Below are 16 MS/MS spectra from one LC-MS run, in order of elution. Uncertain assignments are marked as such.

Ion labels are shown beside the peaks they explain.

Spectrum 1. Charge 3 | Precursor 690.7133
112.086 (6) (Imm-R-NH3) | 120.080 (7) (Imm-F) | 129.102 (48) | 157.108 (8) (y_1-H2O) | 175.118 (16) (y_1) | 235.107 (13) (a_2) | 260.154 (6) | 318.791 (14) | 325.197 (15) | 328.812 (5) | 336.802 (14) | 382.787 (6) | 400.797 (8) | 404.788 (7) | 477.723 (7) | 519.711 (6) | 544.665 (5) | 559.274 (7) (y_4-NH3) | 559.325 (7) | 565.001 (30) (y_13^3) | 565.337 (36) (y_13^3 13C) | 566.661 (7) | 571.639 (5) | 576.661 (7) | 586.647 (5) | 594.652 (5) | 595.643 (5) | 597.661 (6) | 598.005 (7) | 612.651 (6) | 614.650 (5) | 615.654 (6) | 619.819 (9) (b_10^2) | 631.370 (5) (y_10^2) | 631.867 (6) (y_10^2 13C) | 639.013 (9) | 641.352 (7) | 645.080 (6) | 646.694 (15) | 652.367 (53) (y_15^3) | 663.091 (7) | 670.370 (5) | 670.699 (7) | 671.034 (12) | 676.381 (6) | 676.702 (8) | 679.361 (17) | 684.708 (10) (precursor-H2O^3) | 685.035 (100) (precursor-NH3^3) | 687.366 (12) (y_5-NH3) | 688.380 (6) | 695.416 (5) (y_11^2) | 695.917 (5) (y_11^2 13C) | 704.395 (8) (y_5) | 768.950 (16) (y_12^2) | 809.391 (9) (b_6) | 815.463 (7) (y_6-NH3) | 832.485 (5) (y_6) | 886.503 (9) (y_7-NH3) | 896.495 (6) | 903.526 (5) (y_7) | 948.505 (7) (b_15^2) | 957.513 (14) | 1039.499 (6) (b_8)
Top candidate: DFDRFKVMKAKKMRNR
Posterior probability: 99%

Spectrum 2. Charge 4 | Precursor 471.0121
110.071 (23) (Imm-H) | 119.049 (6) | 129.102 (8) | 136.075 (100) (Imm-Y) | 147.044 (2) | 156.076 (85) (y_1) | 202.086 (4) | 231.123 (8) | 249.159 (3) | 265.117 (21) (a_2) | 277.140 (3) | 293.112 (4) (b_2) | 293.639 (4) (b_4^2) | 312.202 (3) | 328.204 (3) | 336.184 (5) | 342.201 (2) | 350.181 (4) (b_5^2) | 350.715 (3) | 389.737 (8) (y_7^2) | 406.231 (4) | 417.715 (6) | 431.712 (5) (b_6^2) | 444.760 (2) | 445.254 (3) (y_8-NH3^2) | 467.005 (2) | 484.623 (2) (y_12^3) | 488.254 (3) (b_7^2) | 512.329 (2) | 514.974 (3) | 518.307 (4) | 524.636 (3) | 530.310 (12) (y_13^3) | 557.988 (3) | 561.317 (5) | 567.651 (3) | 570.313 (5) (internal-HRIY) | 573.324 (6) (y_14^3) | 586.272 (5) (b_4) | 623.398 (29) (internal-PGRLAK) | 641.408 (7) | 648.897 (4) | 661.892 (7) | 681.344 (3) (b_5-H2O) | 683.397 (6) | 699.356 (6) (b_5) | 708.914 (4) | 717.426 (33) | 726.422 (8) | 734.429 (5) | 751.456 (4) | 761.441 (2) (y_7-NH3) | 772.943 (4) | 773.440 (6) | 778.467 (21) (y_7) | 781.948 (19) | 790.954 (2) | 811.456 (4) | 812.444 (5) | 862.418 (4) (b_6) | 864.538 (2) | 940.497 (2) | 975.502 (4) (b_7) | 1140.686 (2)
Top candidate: YEHRIYLQPGRLAKH
Posterior probability: 99%

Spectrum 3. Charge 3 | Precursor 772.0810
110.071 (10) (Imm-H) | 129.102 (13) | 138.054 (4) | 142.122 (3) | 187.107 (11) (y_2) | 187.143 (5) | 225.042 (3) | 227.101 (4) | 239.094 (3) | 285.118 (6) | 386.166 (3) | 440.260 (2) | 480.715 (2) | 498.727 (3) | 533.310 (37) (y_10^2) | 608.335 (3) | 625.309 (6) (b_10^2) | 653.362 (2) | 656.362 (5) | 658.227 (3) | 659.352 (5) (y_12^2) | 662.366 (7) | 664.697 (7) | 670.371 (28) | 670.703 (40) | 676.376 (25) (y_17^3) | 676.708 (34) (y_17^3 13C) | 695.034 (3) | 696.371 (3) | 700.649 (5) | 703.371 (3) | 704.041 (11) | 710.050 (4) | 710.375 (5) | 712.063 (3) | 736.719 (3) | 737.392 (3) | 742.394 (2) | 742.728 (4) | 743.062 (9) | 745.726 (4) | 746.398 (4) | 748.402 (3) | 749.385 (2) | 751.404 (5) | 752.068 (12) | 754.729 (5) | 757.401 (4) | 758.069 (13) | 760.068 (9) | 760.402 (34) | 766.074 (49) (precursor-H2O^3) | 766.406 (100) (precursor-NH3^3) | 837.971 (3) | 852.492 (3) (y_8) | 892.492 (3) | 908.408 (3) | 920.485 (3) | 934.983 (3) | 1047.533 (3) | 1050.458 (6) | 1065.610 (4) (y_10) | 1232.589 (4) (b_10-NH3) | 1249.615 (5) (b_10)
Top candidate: TADHRFLRHDGRLVARPEPA
Posterior probability: 90%

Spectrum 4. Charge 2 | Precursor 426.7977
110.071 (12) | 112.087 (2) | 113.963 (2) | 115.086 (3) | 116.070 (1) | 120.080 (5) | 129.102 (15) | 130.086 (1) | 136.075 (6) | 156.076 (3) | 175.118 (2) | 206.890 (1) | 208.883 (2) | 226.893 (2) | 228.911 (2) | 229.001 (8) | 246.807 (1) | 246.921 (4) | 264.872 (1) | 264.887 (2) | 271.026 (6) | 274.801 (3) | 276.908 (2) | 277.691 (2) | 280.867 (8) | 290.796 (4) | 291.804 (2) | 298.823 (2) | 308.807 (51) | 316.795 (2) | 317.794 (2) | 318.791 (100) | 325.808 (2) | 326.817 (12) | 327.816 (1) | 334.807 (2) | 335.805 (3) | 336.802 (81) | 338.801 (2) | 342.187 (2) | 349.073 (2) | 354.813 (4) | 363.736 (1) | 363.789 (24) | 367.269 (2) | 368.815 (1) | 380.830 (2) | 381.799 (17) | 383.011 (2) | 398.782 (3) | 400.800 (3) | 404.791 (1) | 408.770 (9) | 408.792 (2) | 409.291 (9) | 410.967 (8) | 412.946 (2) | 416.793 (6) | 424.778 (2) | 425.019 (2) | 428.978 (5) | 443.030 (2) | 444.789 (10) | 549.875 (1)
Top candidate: unassigned

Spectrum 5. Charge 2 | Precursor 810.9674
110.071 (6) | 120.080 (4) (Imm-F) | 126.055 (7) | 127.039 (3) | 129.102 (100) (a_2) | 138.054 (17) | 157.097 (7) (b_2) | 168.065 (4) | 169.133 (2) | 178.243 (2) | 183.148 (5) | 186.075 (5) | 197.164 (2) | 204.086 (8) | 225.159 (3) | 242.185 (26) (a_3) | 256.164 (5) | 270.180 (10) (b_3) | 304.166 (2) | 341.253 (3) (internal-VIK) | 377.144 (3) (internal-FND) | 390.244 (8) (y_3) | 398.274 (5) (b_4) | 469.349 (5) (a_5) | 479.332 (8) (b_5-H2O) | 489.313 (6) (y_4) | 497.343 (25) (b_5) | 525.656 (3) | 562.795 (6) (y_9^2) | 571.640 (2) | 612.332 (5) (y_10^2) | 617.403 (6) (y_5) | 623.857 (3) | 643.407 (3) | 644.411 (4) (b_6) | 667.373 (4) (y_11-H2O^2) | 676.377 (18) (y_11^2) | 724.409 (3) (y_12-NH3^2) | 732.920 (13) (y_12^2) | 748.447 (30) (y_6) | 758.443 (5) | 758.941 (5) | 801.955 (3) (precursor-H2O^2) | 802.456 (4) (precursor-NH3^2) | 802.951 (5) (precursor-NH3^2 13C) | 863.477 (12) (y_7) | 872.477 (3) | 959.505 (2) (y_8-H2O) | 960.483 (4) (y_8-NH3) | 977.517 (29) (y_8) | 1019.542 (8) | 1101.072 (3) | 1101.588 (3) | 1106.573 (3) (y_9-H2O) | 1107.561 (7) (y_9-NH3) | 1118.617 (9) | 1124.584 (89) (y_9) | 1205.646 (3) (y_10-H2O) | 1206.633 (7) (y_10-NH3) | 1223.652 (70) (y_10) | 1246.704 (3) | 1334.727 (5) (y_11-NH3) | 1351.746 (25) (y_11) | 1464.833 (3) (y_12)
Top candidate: GVIKVFNDMKVRKS
Posterior probability: 99%

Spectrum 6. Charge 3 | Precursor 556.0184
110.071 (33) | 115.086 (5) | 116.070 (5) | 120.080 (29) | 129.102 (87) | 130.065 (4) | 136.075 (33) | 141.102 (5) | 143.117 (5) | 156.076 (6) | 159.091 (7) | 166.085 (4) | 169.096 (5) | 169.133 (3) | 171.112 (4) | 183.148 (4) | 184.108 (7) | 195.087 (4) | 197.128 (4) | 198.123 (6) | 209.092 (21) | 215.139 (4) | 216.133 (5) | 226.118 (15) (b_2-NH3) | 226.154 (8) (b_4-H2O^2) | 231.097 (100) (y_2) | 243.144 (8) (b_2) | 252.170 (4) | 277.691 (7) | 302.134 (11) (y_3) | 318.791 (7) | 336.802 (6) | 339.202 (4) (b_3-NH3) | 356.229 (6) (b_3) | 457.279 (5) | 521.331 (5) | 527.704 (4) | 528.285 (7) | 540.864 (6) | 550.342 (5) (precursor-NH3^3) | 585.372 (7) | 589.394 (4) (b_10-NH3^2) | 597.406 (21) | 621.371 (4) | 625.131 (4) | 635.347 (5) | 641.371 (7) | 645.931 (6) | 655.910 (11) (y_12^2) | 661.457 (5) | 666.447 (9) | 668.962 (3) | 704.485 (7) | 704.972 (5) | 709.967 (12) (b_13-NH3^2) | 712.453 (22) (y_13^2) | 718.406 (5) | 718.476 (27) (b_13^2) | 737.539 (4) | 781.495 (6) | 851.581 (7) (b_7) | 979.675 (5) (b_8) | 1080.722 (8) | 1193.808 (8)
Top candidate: NKILRILKSKGLAPD
Posterior probability: 90%

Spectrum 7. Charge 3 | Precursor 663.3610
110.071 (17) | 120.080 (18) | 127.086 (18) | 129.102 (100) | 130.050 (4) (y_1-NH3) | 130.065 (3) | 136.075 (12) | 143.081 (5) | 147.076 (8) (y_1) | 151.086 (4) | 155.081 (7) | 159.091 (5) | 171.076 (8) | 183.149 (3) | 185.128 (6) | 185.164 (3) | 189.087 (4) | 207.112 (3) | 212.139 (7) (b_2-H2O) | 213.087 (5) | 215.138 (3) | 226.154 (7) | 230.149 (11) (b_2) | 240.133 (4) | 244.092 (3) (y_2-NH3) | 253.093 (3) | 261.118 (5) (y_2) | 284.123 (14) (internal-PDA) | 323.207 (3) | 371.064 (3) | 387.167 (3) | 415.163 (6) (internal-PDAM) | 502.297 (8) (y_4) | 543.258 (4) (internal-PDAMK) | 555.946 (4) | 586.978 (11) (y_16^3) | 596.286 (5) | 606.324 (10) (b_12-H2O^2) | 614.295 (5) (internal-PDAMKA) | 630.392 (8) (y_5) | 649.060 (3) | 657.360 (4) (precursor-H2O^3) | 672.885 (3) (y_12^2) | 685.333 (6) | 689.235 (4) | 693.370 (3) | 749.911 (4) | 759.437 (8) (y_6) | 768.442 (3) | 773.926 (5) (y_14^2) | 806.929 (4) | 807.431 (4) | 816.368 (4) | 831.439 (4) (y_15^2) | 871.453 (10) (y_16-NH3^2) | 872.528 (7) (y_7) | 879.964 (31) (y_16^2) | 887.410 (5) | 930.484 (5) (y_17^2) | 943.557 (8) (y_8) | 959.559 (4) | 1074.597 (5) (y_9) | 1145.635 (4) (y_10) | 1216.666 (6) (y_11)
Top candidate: KTPDAMKAAMALEKKLNQ
Posterior probability: 99%

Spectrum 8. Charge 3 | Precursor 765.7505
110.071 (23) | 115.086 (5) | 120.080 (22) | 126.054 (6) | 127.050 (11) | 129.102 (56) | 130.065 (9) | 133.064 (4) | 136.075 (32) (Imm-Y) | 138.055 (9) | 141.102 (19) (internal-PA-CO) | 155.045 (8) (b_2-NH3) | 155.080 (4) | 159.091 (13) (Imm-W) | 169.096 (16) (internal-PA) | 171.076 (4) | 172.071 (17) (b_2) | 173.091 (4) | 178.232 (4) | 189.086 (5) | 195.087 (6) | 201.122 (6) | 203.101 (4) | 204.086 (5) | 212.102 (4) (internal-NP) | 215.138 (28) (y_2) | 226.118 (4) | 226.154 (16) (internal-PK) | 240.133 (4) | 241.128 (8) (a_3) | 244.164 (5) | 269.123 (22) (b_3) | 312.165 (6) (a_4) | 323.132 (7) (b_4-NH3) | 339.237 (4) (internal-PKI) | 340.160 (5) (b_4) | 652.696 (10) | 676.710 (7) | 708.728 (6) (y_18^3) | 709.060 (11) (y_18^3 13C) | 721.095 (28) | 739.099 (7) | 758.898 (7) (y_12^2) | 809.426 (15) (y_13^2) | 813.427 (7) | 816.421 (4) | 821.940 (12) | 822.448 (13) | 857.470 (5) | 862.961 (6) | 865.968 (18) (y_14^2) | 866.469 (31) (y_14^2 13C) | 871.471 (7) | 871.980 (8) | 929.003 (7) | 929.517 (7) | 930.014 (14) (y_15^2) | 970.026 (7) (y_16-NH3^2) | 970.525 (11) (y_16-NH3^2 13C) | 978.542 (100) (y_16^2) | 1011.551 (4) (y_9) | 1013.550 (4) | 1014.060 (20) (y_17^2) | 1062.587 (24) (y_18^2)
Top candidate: GNPAPKITWYRNGQRLEVPV
Posterior probability: 90%

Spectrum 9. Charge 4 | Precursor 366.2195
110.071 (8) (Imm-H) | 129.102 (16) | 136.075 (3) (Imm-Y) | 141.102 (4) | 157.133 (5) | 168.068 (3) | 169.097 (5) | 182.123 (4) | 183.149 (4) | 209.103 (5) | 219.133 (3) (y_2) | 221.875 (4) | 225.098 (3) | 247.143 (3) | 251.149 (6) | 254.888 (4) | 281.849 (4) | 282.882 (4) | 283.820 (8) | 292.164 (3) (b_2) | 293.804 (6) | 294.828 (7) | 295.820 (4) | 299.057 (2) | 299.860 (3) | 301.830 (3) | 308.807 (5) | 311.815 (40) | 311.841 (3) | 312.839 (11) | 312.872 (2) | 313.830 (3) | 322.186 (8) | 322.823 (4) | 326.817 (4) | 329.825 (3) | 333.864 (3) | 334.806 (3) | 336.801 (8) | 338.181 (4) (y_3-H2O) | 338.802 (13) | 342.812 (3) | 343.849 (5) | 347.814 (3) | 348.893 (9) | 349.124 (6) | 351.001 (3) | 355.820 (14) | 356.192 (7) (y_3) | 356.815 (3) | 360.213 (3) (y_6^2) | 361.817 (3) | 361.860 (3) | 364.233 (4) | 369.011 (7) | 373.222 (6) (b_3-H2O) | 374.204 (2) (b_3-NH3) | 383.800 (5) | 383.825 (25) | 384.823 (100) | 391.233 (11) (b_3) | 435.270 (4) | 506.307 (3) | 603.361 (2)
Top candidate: KYVPAIAHLIHSL
Posterior probability: 90%

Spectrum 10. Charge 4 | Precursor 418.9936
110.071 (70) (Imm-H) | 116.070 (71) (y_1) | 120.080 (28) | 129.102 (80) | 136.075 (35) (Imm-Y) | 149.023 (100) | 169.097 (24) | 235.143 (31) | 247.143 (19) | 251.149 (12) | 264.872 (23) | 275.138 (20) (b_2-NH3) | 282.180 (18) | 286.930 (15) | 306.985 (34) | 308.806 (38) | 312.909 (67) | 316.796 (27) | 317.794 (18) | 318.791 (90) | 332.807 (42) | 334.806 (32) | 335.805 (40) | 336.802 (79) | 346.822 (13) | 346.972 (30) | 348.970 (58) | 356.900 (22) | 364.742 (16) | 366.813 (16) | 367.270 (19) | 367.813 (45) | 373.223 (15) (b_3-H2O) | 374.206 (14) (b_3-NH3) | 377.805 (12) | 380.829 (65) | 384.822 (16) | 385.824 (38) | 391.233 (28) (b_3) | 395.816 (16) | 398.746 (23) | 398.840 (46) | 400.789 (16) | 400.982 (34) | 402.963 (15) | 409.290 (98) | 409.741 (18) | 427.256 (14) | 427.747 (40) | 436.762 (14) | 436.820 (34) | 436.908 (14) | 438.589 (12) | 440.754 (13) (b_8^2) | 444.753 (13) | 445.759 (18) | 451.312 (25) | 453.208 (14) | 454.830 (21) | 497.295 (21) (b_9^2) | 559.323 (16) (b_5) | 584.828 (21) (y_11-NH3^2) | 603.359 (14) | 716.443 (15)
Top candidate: KYVPAIAHLIHSLNP
Posterior probability: 90%

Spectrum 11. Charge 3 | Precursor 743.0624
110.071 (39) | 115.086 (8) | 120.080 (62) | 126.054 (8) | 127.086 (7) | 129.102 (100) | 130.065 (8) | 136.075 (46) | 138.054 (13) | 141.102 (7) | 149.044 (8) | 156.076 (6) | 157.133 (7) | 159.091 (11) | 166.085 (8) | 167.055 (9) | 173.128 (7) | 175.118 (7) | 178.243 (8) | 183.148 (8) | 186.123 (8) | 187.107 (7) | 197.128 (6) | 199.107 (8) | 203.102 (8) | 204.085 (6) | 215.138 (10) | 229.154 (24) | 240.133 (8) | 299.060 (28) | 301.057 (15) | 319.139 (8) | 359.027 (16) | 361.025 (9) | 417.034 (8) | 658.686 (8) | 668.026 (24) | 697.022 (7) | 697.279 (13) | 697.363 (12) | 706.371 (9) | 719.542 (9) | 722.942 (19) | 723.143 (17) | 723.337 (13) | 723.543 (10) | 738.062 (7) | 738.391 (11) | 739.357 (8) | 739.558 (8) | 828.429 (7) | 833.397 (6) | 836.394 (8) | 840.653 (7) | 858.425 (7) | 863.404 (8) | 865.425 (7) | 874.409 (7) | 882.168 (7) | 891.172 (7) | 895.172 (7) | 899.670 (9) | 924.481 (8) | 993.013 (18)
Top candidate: no reliable match

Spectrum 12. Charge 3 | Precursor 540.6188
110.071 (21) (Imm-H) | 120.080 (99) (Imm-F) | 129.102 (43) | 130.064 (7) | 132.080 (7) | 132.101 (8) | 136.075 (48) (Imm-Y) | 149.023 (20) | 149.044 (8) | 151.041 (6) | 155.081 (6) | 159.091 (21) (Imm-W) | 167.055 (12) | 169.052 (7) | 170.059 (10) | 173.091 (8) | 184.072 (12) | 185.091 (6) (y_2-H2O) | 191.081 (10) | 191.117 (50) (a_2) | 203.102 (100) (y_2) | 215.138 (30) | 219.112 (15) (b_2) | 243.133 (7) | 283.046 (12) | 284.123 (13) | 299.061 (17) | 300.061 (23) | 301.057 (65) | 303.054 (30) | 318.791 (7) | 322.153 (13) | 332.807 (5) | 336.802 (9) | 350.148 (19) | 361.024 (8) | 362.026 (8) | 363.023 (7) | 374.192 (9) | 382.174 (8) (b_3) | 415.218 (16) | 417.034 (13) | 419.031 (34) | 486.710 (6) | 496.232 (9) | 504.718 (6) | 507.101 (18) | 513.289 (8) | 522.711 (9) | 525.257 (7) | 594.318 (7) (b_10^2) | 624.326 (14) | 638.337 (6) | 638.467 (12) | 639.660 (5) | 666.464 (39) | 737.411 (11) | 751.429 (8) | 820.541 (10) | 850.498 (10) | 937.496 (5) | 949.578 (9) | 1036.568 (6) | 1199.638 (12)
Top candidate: AFYWILKAGHMVPS
Posterior probability: 35%

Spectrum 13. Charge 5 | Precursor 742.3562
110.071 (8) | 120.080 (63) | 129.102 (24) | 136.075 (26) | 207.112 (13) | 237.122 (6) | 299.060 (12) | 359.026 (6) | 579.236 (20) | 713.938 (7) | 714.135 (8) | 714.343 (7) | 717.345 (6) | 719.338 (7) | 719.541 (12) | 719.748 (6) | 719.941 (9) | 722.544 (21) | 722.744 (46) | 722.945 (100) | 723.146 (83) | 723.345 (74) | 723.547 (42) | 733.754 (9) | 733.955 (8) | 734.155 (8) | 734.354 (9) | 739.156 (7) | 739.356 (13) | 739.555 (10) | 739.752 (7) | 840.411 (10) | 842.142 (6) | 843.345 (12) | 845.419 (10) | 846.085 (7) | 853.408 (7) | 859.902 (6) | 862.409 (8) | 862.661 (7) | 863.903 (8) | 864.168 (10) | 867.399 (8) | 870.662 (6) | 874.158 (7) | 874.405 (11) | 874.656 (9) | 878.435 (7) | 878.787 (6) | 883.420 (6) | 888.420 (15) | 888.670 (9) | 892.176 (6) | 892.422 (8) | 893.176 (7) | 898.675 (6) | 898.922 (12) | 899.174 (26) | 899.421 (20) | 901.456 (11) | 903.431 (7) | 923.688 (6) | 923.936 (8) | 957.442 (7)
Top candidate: unidentified

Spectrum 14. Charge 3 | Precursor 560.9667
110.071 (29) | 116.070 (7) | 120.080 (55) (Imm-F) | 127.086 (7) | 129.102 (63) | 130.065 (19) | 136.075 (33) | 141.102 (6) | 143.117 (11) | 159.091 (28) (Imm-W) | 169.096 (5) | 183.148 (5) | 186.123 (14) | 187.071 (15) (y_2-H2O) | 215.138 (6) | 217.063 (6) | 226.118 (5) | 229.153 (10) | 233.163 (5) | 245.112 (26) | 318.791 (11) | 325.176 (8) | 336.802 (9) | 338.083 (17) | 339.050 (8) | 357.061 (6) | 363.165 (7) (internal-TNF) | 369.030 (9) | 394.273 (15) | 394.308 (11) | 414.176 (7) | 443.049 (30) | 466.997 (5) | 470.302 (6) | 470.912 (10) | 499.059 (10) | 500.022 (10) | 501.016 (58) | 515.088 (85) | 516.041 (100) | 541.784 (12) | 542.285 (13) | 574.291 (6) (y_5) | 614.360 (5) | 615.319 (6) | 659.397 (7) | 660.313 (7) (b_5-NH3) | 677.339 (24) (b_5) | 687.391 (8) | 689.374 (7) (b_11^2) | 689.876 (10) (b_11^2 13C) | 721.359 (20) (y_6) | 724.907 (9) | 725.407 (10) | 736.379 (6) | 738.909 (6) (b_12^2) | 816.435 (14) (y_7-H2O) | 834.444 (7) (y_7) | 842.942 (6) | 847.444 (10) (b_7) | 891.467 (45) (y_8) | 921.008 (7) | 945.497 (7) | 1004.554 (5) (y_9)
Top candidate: KTNFWIGLFRNVEG
Posterior probability: 99%

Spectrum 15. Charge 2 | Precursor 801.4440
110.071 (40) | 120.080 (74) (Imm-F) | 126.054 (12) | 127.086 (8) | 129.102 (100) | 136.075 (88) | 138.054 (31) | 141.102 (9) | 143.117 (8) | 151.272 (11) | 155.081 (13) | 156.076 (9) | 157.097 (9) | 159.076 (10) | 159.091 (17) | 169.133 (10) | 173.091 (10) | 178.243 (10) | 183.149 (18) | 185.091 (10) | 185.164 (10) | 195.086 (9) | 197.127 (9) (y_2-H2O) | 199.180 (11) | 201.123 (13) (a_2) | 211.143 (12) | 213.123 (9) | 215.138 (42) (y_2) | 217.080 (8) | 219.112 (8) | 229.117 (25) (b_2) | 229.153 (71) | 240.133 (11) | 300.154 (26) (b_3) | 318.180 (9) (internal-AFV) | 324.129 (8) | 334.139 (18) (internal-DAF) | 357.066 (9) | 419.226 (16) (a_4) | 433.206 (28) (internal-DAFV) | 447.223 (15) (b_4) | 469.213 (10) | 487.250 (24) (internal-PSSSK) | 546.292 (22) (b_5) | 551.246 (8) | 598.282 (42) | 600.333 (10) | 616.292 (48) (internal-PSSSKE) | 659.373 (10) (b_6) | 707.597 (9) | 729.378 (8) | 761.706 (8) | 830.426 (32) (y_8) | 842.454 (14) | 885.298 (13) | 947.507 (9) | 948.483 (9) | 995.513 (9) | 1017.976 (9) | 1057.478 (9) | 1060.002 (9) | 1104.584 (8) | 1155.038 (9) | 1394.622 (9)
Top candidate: IDAFVLLPSSSKEPV
Posterior probability: 95%

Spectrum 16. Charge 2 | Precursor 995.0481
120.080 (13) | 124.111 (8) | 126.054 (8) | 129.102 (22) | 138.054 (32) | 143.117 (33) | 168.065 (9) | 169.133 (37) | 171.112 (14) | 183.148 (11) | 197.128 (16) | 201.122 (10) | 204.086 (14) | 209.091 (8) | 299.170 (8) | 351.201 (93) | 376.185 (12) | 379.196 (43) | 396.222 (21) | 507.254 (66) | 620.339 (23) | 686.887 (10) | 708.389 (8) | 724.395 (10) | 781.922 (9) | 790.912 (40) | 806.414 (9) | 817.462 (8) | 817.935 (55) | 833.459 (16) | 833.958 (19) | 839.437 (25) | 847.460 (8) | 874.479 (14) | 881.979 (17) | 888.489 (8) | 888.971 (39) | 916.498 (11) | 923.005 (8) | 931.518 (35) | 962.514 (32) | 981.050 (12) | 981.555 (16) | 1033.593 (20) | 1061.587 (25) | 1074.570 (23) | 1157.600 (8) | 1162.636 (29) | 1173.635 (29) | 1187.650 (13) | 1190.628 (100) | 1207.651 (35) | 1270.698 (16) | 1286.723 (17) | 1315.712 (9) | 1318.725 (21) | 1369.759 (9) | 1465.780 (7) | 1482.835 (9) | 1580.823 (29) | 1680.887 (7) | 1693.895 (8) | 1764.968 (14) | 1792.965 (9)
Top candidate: not identified

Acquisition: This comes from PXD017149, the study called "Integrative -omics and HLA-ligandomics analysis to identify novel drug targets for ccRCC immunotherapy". Organism: Homo sapiens. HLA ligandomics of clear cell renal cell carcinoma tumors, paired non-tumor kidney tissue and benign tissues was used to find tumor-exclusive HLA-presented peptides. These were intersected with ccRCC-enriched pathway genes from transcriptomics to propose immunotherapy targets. Sample details: material: tumor tissue; clinical group: clear cell renal cell carcinoma; extract: HLA class II peptides (Tü39 and L243 immunoprecipitation). Enzyme field: none; sample not digested. For these measurements the instrument was LTQ Orbitrap and fragmentation was done by HCD.